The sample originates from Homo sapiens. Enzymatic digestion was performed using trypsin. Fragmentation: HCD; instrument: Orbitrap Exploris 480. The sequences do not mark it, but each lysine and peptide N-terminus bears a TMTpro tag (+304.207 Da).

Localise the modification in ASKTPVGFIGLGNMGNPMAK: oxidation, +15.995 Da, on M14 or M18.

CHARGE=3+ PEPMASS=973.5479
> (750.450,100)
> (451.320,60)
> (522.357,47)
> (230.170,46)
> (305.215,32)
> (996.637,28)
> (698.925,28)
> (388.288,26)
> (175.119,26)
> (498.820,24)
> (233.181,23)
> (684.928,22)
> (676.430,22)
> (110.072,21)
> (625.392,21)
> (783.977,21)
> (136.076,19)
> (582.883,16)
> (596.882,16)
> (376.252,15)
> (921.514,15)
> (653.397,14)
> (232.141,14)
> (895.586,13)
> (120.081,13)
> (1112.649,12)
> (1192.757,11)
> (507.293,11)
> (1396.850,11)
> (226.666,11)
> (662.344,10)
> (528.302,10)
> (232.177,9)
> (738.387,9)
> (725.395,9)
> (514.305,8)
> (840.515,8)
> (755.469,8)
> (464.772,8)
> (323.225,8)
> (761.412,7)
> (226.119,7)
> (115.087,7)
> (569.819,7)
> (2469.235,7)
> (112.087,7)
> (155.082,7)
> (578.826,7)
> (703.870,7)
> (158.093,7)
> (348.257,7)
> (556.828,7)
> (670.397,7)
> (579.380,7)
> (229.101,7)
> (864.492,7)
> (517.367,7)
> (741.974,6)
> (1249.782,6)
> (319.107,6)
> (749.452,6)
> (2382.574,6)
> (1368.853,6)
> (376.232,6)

With the modification on M14 there is a fit to y3 at 653.397, y4 at 750.450 and y6 at 921.514; with it on M18 there is not. The answer is M14, corresponding to ASKTPVGFIGLGNM[Oxidation]GNPMAK.

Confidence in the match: confident
Fragment assignments: 451.320 y1; 522.357 y2; 653.397 y3; 750.450 y4; 864.492 y5; 921.514 y6; 376.252 b1; 895.586 b3; 996.637 b4; 498.820 b4++; 1192.757 b6; 596.882 b6++; 1249.782 b7; 625.392 b7++; 1396.850 b8; 698.925 b8++; 755.469 b9++; 783.977 b10++; 840.515 b11++; 348.257 a1; 1368.853 a8; 229.101 internal-PM; 319.107 internal-GNM[Oxidation]; 514.305 internal-PVGFI; 120.081 immonium F; 305.215 whole tag